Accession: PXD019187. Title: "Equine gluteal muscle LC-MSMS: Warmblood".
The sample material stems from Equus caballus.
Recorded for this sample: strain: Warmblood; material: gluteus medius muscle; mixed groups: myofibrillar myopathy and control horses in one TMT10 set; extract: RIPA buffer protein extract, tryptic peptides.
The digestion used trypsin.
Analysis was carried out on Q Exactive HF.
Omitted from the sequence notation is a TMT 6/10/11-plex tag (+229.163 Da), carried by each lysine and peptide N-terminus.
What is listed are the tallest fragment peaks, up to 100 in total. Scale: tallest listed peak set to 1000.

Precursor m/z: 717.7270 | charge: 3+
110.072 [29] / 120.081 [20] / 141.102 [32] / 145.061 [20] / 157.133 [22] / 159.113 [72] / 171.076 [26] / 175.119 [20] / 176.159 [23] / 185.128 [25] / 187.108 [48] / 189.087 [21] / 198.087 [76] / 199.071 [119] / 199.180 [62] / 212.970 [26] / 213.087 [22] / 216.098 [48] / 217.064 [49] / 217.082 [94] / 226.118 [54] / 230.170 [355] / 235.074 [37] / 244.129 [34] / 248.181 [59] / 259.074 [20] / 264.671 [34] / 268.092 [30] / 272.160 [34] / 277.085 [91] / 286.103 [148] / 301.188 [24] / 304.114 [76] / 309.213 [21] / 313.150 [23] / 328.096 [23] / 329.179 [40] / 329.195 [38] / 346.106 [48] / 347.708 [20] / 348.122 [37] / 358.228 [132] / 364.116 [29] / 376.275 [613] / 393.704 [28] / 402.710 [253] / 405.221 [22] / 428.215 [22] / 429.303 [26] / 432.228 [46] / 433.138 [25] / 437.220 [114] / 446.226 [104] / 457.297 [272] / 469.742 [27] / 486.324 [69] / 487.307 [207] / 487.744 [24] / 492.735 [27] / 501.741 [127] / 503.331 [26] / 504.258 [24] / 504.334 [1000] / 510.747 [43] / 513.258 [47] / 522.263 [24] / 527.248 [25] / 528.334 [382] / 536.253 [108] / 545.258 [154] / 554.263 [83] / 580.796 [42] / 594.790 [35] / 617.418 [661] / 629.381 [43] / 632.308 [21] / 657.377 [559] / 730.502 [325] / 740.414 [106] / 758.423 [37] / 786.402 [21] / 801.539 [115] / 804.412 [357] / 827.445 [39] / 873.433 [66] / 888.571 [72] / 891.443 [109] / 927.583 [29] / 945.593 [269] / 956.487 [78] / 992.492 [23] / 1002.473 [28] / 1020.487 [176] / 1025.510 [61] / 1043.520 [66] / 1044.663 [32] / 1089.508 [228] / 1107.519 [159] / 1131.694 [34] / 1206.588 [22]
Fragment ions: 376.28 (y1 +K), 504.33 (y2 +Q), 617.42 (y3 +I), 309.21 (y3(2+)), 730.50 (y4 +L), 801.54 (y5 +A), 888.57 (y6 +S), 945.59 (y7 +G), 1044.66 (y8 +V), 1131.69 (y9 +S), 358.23 (b1 +Q), 457.30 (b2 +V), 528.33 (b3 +A), 657.38 (b4 +E), 804.41 (b5 +M(ox)), 891.44 (b6 +S), 1020.49 (b7 +E), 1107.52 (b8 +S), 1206.59 (b9 +V), 486.32 (y2-H2O), 487.31 (y2-NH3), 927.58 (y7-H2O), 740.41 (b5-CH4SO), 786.40 (b5-H2O), 827.45 (b6-CH4SO), 873.43 (b6-H2O), 956.49 (b7-CH4SO), 1002.47 (b7-H2O), 1043.52 (b8-CH4SO), 1089.51 (b8-H2O), 429.30 (a2), 629.38 (a4), 992.49 (a7), 145.06 (internal-GS), 157.13 (internal-AL-CO), 159.11 (internal-SV-CO), 185.13 (internal-AL), 187.11 (internal-SV), 189.09 (internal-SE-CO), 198.09 (internal-GSA-H2O), 199.07 (internal-SE-H2O), 216.10 (internal-GSA), 217.06 (internal-M(ox)S-H2O), 217.08 (internal-SE), 226.12 (internal-SVG-H2O), 235.07 (internal-M(ox)S), 244.13 (internal-SVG), 259.07 (internal-EM(ox)-H2O), 272.16 (internal-SAL), 277.09 (internal-EM(ox)), 286.10 (internal-SES-H2O), 304.11 (internal-SES), 329.18 (internal-GSAL), 346.11 (internal-EM(ox)S-H2O), 348.12 (internal-AEM(ox)), 364.12 (internal-EM(ox)S), 230.17 (cleaved tag)
Shortlist:
1) QVAEM(ox)SESVGSALIQK - near certain, 99%
Modifications: oxidation on M5; Chemical formula: C86[13C]8H161N21[15N]2O31S; Bond coverage: 15 of 15; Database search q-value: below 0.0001; Protein match: Long-chain-fatty-acid--CoA ligase (ACSL1, A0A9L0S9A9); Protein positions: 167-182